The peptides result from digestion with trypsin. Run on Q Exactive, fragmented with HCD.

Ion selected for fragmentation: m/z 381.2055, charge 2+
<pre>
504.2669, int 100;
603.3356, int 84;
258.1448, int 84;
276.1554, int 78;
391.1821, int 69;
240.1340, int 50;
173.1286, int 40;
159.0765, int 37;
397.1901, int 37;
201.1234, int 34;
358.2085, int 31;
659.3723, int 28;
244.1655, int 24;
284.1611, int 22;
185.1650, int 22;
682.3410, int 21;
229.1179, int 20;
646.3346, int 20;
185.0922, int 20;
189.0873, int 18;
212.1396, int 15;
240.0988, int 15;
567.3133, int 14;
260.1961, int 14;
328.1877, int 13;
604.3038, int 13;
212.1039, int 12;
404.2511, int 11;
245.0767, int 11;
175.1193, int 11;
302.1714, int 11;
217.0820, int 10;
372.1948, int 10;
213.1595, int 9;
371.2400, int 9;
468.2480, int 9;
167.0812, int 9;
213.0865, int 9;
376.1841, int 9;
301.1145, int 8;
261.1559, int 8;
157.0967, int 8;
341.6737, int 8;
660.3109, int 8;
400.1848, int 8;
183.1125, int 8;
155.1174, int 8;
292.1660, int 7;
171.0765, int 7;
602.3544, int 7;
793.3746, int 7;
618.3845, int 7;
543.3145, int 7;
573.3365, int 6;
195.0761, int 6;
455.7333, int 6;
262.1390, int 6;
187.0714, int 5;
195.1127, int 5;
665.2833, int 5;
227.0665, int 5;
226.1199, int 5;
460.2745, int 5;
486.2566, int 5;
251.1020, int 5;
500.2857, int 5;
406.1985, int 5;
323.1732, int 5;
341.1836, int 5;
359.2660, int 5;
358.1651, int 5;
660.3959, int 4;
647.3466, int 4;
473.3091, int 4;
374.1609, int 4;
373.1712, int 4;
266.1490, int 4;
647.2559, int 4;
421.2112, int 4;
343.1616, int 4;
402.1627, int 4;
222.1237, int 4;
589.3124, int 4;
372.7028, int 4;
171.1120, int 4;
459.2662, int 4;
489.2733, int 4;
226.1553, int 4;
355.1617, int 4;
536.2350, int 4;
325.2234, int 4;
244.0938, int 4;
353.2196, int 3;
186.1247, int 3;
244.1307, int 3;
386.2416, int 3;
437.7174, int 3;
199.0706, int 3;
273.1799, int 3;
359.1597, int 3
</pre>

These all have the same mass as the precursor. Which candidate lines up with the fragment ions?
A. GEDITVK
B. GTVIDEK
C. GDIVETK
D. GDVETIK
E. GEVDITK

B fits best. Tally of matched b and y ions: 1 for A, 8 for B, 0 for C, 1 for D and 1 for E.

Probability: 85%
Fragment assignments:
| m/z | ion |
|---|---|
| 159.08 | b2 |
| 173.13 | internal TV-CO |
| 183.11 | internal TV-H2O |
| 185.17 | internal VI-CO |
| 201.12 | internal TV |
| 213.16 | internal VI |
| 217.08 | internal DE-CO |
| 227.07 | internal DE-H2O |
| 229.12 | internal ID |
| 240.13 | b3-H2O |
| 245.08 | internal DE |
| 258.14 | b3 |
| 276.16 | y2 |
| 302.17 | y5^2 |
| 328.19 | internal VID |
| 353.22 | b4-H2O |
| 373.17 | y3-H2O |
| 391.18 | y3 |
| 468.25 | b5-H2O |
| 486.26 | b5 |
| 504.27 | y4 |
| 603.34 | y5 |